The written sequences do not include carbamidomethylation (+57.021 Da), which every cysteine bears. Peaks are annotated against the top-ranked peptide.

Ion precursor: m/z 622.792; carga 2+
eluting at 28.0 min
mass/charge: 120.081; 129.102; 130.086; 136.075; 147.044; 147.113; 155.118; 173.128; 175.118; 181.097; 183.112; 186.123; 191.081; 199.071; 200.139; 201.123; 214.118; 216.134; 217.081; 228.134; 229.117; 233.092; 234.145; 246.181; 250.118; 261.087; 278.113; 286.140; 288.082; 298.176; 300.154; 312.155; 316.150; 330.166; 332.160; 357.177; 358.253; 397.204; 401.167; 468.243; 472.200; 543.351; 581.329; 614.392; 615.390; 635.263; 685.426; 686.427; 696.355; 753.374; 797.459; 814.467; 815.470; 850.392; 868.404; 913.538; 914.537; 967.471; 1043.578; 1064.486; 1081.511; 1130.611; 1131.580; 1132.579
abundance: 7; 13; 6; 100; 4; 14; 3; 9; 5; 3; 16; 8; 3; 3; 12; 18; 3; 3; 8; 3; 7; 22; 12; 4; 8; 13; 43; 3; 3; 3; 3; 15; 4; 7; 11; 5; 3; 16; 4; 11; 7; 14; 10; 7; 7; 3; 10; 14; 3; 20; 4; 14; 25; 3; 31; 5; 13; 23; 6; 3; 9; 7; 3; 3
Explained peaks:
147.11: y(1)
234.15: y(2)
397.20: y(3)
468.24: y(4)
581.33: y(5)
696.36: y(6)
753.37: y(7)
868.40: y(8)
967.47: y(9)
1081.51: y(10)
278.11: b(2)
129.10: y(1)-H2O
130.09: y(1)-NH3
216.13: y(2)-H2O
850.39: y(8)-H2O
1064.49: y(10)-NH3
261.09: b(2)-NH3
250.12: a(2)
186.12: internal-NV-CO
201.12: internal-DL-CO
214.12: internal-NV
229.12: internal-DL
286.14: internal-GDL
288.08: internal-DGD
300.15: internal-DLA
357.18: internal-GDLA
401.17: internal-DGDL
136.08: imm. Y
Candidate sequences:
  YNVDGDLAYSK (99%)
Molecular formula: C55H81N13O20
Bonds covered: 10 of 10
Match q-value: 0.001
Observed mass: 1243.569 Da
Order taken from the database: none

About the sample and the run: The digesting enzyme was trypsin. Acquisition details: instrument Q Exactive HF, fragmentation HCD.